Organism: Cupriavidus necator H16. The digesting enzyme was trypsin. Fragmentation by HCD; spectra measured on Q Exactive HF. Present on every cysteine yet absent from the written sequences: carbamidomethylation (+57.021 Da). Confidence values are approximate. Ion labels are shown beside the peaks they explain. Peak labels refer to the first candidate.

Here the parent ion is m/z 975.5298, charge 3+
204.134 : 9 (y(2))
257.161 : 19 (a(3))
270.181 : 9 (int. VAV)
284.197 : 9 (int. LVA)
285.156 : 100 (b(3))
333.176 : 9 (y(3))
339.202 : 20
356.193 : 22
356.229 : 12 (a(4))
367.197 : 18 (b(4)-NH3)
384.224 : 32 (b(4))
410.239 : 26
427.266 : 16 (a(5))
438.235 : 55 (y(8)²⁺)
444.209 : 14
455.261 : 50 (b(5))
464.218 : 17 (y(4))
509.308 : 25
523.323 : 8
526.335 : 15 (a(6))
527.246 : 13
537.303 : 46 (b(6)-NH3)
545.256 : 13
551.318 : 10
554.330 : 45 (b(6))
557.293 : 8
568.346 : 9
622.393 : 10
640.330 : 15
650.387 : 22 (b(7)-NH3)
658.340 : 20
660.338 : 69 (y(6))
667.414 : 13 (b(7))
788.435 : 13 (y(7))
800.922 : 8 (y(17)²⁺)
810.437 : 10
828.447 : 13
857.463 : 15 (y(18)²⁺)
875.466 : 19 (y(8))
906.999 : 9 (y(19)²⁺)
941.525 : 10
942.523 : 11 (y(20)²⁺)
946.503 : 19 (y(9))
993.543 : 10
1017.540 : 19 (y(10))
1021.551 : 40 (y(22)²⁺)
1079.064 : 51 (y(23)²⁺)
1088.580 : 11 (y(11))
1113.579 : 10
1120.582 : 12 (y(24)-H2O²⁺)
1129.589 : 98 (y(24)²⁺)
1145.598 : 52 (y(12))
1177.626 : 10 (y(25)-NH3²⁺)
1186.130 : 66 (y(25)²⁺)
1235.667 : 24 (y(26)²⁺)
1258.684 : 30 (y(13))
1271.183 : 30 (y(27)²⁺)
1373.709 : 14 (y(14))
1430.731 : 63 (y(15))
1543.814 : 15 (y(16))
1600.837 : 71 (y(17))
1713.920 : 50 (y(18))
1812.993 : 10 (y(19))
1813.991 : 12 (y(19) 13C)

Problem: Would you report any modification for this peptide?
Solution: Yes, it has deamidation on N9.

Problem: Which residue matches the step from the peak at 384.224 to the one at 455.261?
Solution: Here the gap is 71.037, a match for alanine (A) with its residue mass of 71.037.

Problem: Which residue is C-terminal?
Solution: Lysine, K.

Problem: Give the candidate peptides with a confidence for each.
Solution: GNLVAVITN(+0.98)GTAVLGLGDIGAAASKPVMEGK - confident